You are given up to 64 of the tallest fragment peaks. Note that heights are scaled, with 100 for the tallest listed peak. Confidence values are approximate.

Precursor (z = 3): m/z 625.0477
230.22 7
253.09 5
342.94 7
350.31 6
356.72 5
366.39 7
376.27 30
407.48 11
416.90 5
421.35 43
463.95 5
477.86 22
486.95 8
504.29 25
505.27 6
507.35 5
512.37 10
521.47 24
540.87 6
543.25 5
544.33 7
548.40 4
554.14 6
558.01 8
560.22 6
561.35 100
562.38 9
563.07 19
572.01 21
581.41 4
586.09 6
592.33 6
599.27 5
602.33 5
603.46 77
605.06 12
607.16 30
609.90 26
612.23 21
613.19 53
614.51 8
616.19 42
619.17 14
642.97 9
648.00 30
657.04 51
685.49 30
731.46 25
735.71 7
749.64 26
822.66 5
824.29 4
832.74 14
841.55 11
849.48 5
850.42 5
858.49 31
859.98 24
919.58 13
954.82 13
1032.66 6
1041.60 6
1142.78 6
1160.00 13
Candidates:
1. [+229.1629]-RINVELSTK[+42.0106]GQK[+229.1629] [99%]
Modifications: a TMT 6/10/11-plex tag on the N-terminus, acetylation on K9 and a TMT 6/10/11-plex tag on K12
Precursor mass error: +0.8 ppm
Explained intensity: 53%
Backbone bonds with an ion: 8 of 11
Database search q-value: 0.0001
Protein match: RNA-binding protein 14 (RBM14, Q96PK6)
Explained peaks: 356.72 (b4++), 366.39 (y4++), 376.27 (y1+), 416.90 (y5++), 421.35 (b5++ or y9+++), 477.86 (b6++), 504.29 (y2+), 505.27 (y2+ isotope), 512.37 (b7-H2O++), 521.47 (b7++), 543.25 (y3-H2O+), 544.33 (y3-NH3+), 561.35 (y3+), 562.38 (y3+ isotope), 563.07 (b8-H2O++), 572.01 (b8++), 581.41 (y8++), 619.17 (prec-H2O+++), 648.00 (b9-H2O++), 657.04 (b9++), 685.49 (b10++), 731.46 (y4+), 749.64 (b11++), 841.55 (b5+), 919.58 (y6+), 1032.66 (y7+), 1041.60 (b7+), 1142.78 (b8+)

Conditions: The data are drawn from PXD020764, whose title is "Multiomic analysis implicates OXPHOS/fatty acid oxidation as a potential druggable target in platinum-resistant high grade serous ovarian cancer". The sample analysed here came from Homo sapiens. Cleaved with trypsin. Fragmentation by CID; spectra measured on Orbitrap Fusion. Fragment m/z values are accurate only to about 0.5.